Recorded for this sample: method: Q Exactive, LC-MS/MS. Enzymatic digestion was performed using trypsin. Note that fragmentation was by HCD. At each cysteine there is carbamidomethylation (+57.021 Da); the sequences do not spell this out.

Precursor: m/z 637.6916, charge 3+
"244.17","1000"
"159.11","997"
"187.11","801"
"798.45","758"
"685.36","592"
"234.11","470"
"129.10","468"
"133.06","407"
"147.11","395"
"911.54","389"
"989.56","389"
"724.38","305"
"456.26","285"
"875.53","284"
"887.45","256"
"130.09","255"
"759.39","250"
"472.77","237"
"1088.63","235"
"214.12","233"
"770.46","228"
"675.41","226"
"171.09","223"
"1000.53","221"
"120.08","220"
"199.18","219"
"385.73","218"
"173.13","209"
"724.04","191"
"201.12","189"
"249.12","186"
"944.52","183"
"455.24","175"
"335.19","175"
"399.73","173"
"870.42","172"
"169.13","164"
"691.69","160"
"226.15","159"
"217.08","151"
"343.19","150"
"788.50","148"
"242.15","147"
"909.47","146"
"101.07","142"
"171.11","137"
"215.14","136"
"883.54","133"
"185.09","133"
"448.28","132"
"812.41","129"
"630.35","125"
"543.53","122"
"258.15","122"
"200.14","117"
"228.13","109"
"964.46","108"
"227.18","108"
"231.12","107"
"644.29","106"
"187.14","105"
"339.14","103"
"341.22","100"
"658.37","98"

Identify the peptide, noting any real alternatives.
1. IARN[Deamidated]TQIIIQEESGIPK, high
2. IARNTQ[Deamidated]IIIQEESGIPK, very low
Too few site-determining ions to place the modification firmly.

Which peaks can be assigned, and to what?
147.11 is y1, 244.17 is y2, 630.35 is y6, 759.39 is y7, 887.45 is y8, 1000.53 is y9, 341.22 is b3, 456.26 is b4, 685.36 is b6, 343.19 is b6²⁺, 798.45 is b7, 399.73 is b7²⁺, 911.54 is b8, 129.10 is y1-H2O, 130.09 is y1-NH3, 226.15 is y2-H2O, 242.15 is y5-H2O²⁺, 870.42 is y8-NH3, 770.46 is a7, 883.54 is a8, 258.15 is SGI internal, 101.07 is imm(Q)